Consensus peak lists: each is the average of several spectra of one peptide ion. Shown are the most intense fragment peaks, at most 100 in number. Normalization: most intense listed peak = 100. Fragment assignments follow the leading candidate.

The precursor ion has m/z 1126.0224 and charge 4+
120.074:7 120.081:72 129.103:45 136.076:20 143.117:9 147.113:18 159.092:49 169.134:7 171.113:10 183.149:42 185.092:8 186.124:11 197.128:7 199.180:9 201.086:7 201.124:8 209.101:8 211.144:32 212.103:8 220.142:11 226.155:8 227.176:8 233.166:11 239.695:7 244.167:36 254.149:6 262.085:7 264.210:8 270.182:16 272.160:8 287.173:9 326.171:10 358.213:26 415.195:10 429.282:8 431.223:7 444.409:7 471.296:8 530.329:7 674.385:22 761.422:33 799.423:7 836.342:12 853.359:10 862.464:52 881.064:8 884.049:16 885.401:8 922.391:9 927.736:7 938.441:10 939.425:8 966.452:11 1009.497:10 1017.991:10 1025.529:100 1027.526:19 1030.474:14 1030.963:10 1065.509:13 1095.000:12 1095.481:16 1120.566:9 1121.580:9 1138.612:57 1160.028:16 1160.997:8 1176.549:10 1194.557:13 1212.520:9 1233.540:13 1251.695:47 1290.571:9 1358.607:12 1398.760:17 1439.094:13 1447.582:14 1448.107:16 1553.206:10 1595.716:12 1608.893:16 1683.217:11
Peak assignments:
ion	m/z
imm. F	120.081
y1-H2O	129.103
imm. Y	136.076
y1	147.113
imm. W	159.092
int(PL-CO)	183.149
int(GK)	186.124
int(IL-CO)	199.180
int(AE)	201.086
a2	201.124
int(PL)	211.144
y2-H2O	226.155
int(IL)	227.176
y2	244.167
int(TGK)	287.173
int(DPL)	326.171
int(PLF)	358.213
b3	415.195
y4	429.282
int(PLFI)	471.296
y5	530.329
y7	674.385
y8	761.422
b6	853.359
y9	862.464
y10	1025.529
y11-NH3	1121.580
y11	1138.612
y12	1251.695
y13	1398.760
y15	1608.893
Potential peptides:
1) DLWWHDQVEQASDQHQAEEMNAEDPLFILYTSGSTGKPK, 90%
PTMs: none; Elemental formula: C198H290N52O67S; Calculated monoisotopic mass: 4500.0605 Da; Matched intensity: 60%; Order not shown by the fragments: D1-W3, W4-D6, Q7-D24, P25-L26, G33-S34, G36-K37

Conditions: The sample was prepared from Escherichia coli. Fragmented by HCD.